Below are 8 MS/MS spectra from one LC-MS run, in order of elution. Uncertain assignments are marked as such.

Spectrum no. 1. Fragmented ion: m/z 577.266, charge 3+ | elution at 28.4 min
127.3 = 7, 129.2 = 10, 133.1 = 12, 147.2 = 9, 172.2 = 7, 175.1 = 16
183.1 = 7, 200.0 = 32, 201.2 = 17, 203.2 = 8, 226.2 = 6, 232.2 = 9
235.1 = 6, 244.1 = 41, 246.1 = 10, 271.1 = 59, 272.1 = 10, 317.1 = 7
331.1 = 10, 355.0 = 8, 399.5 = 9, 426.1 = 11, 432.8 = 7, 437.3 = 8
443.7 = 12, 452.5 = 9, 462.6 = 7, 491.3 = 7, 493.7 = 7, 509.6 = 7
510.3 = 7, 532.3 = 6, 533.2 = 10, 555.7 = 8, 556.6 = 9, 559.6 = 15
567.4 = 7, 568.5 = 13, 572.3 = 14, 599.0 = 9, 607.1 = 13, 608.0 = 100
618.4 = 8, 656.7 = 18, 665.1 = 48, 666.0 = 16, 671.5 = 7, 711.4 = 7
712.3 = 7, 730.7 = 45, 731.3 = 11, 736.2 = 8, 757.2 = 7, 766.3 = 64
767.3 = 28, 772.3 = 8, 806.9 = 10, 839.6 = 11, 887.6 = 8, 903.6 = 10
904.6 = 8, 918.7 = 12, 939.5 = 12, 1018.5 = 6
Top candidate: (+43.01)-GVAMNPVDHPHGGGEGR
Chance of being right: 0.85
Lower-ranked matches: other (confidence 0.15)
Formula: C70H108N26O24S
Taxon: Methylorubrum extorquens
Measured neutral mass: 1728.776 Da
Peak assignments: 175.1 = y1, 232.2 = y2, 532.3 = y6, 766.3 = y8, 452.5 = y9++, 1018.5 = y10, 509.6 = y10++, 559.6 = y11++, 608.0 = y12++, 665.1 = y13++, 730.7 = y14++, 200.0 = b2, 271.1 = b3, 712.3 = b7, 656.7 = b13++, 767.3 = y8 isotope

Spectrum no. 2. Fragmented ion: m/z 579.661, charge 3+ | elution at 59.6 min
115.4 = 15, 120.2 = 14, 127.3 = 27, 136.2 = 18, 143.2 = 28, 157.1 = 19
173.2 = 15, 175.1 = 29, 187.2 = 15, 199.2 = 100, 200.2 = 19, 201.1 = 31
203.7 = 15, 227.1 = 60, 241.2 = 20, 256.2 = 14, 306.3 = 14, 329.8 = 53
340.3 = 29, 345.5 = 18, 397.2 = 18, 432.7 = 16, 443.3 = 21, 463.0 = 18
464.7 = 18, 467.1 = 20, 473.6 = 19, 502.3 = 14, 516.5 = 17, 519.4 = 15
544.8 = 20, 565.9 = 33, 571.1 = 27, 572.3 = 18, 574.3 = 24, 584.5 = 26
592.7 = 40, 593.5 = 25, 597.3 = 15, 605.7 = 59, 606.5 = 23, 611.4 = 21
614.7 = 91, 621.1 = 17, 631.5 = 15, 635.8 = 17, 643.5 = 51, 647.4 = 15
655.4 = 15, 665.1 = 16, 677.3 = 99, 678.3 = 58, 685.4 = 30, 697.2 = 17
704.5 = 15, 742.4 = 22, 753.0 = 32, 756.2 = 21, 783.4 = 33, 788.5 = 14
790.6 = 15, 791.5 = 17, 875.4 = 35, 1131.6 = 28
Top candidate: unassigned
Measured neutral mass: 1735.961 Da

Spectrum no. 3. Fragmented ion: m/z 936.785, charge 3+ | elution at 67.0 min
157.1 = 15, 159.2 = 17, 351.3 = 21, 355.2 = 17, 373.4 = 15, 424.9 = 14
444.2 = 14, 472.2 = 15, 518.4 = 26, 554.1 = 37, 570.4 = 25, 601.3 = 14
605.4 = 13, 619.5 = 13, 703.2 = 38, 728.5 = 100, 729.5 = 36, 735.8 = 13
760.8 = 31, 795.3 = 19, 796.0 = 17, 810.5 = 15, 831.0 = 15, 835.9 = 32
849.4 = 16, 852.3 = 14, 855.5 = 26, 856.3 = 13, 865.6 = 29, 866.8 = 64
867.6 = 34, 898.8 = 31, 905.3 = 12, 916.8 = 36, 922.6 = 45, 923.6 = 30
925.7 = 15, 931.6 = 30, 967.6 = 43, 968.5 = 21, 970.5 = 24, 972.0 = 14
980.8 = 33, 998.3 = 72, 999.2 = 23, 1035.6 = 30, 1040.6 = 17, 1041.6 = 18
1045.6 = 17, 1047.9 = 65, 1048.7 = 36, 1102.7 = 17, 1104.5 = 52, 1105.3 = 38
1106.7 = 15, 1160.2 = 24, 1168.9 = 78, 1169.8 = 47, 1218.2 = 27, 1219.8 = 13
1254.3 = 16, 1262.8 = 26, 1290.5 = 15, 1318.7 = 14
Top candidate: DMGWDDEKVNVN(+0.98)GGAIAIGHPIGASGAR
Chance of being right: 0.90
Formula: C119H186N36O41S
Measured neutral mass: 2807.333 Da
Peak assignments: 518.4 = y6, 728.5 = y8, 865.6 = y9, 922.6 = y10, 1035.6 = y11, 1106.7 = y12, 554.1 = y12++, 1219.8 = y13, 703.2 = y16++, 760.8 = y17++, 866.8 = y19++, 916.8 = y20++, 980.8 = y21++, 1102.7 = y23++, 735.8 = y23+++, 1160.2 = y24++, 835.9 = y25+++, 898.8 = y27+++, 605.4 = b5, 849.4 = b7, 795.3 = b15++, 852.3 = b16++, 373.4 = y4-NH3, 472.2 = b4-H2O, 444.2 = y5-NH3 or y15-H2O+++, 159.2 = immonium W, 729.5 = y8 isotope, 923.6 = y10 isotope

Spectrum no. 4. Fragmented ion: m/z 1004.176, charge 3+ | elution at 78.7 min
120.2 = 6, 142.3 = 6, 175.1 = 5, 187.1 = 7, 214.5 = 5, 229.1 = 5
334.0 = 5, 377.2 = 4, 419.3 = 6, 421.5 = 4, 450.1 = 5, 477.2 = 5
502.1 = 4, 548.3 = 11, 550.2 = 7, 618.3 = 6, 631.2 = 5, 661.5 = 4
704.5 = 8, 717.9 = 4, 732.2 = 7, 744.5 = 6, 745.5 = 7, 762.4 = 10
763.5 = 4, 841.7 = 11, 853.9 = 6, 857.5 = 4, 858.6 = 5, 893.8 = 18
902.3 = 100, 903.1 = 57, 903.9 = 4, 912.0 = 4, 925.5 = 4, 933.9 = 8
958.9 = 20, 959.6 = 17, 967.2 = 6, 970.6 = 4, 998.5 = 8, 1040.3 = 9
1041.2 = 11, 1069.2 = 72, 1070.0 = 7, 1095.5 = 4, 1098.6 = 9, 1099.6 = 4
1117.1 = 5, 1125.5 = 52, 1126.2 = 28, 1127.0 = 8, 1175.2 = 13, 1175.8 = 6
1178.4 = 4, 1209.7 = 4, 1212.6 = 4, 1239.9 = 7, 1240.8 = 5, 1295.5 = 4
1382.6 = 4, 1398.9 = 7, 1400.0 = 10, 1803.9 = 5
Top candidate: LTNGFEVIGYIPGEGHNLQ(+0.98)EHSVVMIR
Chance of being right: 0.80
Lower-ranked matches: LTNGFEVIGYIPGEGHN(+0.98)LQEHSVVMIR (confidence 0.10)
These differ only in where the modification sits.
Taxon: Methylorubrum extorquens
Measured neutral mass: 3009.506 Da
Peak assignments, taking the likeliest candidate: 175.1 = y1, 419.3 = y3, 704.5 = y6, 841.7 = y7, 421.5 = y7++, 970.6 = y8, 1212.6 = y10, 853.9 = y15++, 1803.9 = y16, 902.3 = y16++, 958.9 = y17++, 1040.3 = y18++, 1069.2 = y19++, 1125.5 = y20++, 1175.2 = y21++, 1239.9 = y22++, 1398.9 = y25++, 744.5 = b7-NH3, 857.5 = b8-NH3, 187.1 = a2, 893.8 = y16-H2O++ or y16-NH3++, 120.2 = immonium F

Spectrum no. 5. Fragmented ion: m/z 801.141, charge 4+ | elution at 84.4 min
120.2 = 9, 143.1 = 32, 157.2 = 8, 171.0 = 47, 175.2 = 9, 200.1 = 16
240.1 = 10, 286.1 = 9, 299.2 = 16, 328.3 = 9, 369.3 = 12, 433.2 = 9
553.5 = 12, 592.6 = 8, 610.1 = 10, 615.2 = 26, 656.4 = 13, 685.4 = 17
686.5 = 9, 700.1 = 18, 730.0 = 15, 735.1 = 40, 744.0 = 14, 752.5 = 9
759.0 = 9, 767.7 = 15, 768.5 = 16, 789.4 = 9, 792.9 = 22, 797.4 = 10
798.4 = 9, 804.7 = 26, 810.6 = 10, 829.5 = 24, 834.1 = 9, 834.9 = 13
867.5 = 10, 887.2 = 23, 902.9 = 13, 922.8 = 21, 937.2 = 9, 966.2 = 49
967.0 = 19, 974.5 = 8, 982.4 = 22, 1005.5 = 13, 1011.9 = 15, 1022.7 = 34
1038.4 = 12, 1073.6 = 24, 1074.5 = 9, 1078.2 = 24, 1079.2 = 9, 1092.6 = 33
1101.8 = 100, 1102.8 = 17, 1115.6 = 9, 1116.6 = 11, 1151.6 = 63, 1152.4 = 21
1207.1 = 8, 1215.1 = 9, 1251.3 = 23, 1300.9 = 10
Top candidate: VASSEEVAQVGTISAN(+0.98)GDKEIGEMIAHAMQK
Chance of being right: 0.95
Formula: C133H221N37O50S2
Measured neutral mass: 3200.535 Da
Peak assignments: 685.4 = y6, 1115.6 = y10, 829.5 = y15++, 553.5 = y15+++, 887.2 = y16++, 966.2 = y18++, 1022.7 = y19++, 1101.8 = y21++, 735.1 = y21+++, 1215.1 = y23++, 810.6 = y23+++, 171.0 = b2, 1092.6 = y21-H2O++, 240.1 = b3-H2O, 143.1 = a2, 922.8 = b19++ or y17++, 982.4 = b10-H2O or y28+++, 686.5 = y6 isotope

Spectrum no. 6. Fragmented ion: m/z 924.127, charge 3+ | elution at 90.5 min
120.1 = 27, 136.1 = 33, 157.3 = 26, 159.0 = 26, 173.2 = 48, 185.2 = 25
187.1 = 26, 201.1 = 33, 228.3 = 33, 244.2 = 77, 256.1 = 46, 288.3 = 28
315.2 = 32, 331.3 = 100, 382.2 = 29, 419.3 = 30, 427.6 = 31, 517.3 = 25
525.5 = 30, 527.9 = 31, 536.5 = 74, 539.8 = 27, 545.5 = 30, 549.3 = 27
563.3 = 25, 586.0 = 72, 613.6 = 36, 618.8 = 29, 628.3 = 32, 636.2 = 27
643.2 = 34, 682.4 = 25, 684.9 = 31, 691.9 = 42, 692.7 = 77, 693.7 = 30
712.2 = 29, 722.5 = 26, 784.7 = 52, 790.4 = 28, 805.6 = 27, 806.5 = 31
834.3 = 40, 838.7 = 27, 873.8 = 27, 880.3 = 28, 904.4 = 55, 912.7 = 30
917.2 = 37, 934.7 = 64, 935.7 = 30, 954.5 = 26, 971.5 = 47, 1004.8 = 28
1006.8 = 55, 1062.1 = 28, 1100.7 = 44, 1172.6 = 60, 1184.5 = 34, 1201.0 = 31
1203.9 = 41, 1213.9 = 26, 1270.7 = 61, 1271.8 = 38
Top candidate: SLSAQFEHTVAVTEDGYEIFTLSPK picked at isotope +1
Chance of being right: 0.99
Formula: C125H189N29O42
Taxon: Methylorubrum extorquens
Measured neutral mass: 2769.359 Da (M+1 peak)
Peak assignments: 244.2 = y2, 331.3 = y3, 545.5 = y5, 805.6 = y7, 934.7 = y8, 549.3 = y9++, 201.1 = b2, 288.3 = b3, 1100.7 = b10, 1270.7 = b12, 636.2 = b12++, 173.2 = a2, 120.1 = immonium F, 136.1 = immonium Y, 1271.8 = b12 isotope

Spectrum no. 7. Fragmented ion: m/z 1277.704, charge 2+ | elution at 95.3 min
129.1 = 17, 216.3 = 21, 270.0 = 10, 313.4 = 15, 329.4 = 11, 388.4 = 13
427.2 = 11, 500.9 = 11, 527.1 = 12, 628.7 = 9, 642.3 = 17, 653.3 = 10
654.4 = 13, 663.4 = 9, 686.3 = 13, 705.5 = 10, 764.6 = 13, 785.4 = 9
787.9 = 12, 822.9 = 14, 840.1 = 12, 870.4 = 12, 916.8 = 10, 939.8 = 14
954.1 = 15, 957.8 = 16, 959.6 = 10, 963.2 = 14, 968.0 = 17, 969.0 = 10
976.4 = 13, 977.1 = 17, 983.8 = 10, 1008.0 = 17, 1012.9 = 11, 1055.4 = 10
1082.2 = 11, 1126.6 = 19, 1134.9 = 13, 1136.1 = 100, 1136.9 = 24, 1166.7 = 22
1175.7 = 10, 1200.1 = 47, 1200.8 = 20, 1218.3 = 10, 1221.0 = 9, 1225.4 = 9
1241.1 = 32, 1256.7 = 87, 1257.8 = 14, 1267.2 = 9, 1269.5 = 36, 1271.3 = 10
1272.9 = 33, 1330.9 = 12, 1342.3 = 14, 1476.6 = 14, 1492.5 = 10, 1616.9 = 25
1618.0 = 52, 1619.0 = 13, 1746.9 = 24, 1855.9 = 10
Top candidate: no peptide assigned
Measured neutral mass: 2553.393 Da

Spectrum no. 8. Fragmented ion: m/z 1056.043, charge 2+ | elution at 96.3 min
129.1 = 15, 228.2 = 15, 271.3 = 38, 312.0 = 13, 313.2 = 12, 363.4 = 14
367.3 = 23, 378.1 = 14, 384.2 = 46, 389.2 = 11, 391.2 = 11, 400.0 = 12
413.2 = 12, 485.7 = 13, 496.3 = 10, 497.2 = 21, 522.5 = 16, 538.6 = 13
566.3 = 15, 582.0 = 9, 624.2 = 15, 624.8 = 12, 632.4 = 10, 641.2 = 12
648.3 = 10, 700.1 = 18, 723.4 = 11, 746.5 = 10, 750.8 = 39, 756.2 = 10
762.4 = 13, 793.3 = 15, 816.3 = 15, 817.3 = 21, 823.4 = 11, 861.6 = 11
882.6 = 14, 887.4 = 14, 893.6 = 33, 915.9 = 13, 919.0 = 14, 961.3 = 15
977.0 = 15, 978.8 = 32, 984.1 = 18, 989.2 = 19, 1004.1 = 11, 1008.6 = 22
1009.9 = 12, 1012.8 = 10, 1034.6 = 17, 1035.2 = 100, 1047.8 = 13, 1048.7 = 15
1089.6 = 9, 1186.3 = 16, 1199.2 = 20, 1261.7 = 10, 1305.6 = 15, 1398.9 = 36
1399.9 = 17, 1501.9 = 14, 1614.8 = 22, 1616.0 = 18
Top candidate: (+43.01)-LNIIDTPGHVDFTIEVER
Chance of being right: 0.85
Lower-ranked matches: other (confidence 0.15)
Formula: C93H147N25O31
Taxon: Methylorubrum extorquens
Measured neutral mass: 2110.071 Da
Peak assignments: 746.5 = y6, 893.6 = y7, 1008.6 = y8, 1398.9 = y12, 700.1 = y12++, 750.8 = y13++, 1614.8 = y14, 271.3 = b2, 384.2 = b3, 497.2 = b4, 1089.6 = y9-H2O, 367.3 = b3-NH3, 129.1 = a1, 1399.9 = y12 isotope

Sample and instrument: The sample analysed here came from Methylorubrum extorquens PA1. Recorded for this sample: strain: PA1; material: bacterial cells. The protein sample was treated with trypsin for digestion. The instrument was Orbitrap Fusion, and the fragmentation method was HCD. Fragments were measured at unit resolution, so match them within 0.5 m/z.